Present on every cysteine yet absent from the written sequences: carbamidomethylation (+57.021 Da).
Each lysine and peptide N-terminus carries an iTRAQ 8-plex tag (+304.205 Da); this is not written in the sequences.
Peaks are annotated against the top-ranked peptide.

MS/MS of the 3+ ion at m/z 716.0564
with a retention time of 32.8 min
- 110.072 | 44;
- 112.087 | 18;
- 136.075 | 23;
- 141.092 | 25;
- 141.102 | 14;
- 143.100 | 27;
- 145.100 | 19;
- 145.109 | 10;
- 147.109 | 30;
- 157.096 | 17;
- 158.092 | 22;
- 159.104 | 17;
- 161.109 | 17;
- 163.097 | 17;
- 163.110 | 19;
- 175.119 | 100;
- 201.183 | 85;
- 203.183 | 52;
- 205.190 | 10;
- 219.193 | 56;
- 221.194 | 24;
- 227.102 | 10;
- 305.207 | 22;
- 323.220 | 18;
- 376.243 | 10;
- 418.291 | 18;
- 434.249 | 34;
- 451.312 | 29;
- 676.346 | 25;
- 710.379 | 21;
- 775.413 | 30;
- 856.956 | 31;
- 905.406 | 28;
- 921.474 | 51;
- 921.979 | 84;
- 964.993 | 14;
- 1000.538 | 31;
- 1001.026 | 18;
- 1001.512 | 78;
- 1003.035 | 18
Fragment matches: y1+ (175.119), y9+ (1001.512), b1+ (434.249), y16++ (856.956), b5+ (775.413), b4+ (676.346), y1-NH3+ (158.092), cleaved tag (305.207), p-NH3+++ (710.379), imm(R-NH3) (112.087)
Hits: {"EGNAVTLRPEMTPSLAR": "90%"}
Molecular formula: C84[13C]7H156N27[15N]O29S
Bond coverage: 5 of 16
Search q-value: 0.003
Observed mass: 2145.147 Da
Stretches of unproven order: G2-A4, T6-R8, P9-A16

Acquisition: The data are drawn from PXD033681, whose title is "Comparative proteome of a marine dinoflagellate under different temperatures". The sample is from Prorocentrum donghaiense. Sample conditions: material: cells; medium: K medium in filtered seawater (30 psu); itraq mix: 19, 22, 25 and 28 °C, two biological replicates each. Proteins were proteolysed with trypsin. Acquired on Q Exactive with HCD.